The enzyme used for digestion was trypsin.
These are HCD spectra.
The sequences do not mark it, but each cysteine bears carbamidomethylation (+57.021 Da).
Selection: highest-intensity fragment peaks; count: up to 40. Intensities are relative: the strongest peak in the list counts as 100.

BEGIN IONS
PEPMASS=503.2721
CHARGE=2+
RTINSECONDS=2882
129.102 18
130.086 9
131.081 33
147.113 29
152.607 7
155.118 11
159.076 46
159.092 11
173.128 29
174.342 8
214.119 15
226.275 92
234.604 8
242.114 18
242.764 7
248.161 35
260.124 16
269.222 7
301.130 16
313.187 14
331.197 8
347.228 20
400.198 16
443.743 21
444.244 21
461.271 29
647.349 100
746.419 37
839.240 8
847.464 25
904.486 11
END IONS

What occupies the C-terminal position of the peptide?
K = lysine.

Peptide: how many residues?
9 amino acid residues.

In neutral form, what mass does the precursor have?
Mass (neutral) 1004.530 Da, computed as (m/z − 1.00728) × 2.

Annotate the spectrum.
147.113 (y1 +K) | 248.161 (y2 +T) | 347.228 (y3 +V) | 461.271 (y4 +N) | 647.349 (y5 +W) | 746.419 (y6 +V) | 847.464 (y7 +T) | 904.486 (y8 +G) | 159.076 (b2 +TG) | 260.124 (b3 +T) | 129.102 (y1-H2O) | 130.086 (y1-NH3) | 444.244 (y4-NH3) | 443.743 (y8-H2O^2+) | 242.114 (b3-H2O) | 131.081 (a2) | 214.119 (internal-NV) | 301.130 (internal-WN) | 400.198 (internal-VWN) | 159.092 (imm(W))

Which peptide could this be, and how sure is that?
TGTVWNVTK
Estimated confidence: firm, 99%
Other candidates: n/a